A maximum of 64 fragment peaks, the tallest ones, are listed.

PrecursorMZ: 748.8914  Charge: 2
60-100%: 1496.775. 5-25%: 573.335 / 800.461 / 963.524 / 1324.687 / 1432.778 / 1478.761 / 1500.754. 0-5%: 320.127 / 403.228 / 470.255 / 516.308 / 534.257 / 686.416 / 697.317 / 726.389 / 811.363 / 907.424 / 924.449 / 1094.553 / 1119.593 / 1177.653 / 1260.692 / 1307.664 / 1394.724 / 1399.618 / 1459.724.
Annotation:
| m/z | ion |
|---|---|
| 403.228 | y3 +DLR |
| 516.308 | y4 +L |
| 573.335 | y5 +G |
| 686.416 | y6 +L |
| 800.461 | y7 +N |
| 963.524 | y8 +Y |
| 1177.653 | y9 +K[hydroxyisobutyryl] |
| 1324.687 | y10 +M[Oxidation] |
| 320.127 | b3 +TAM[Oxidation] |
| 534.257 | b4 +K[hydroxyisobutyryl] |
| 697.317 | b5 +Y |
| 811.363 | b6 +N |
| 924.449 | b7 +L |
| 1094.553 | b9 +GL |
| 1260.692 | y10-CH4SO |
| 1307.664 | y10-NH3 |
| 907.424 | b7-NH3 |
| 1496.775 | parent |
Sequences that fit:
- TAM[Oxidation]K[hydroxyisobutyryl]YNLGLDLR | probable, 90%
Modified residues: oxidation on M3 and hydroxyisobutyrylation on K4; Calculated monoisotopic mass: 1495.7705 Da; Precursor error: -1.5 ppm; Matched intensity: 84%; Protein: Glutamate dehydrogenase 1, mitochondrial (Glud1, P26443); Protein positions: 524-535; Precursor neutral mass: 1495.768 Da

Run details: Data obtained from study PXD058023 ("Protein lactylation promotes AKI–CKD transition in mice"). The sample was taken from Mus musculus. The sample: material: kidney. Enzyme: trypsin. Run on timsTOF Pro. Note that fragments of known charge are reported as if singly charged.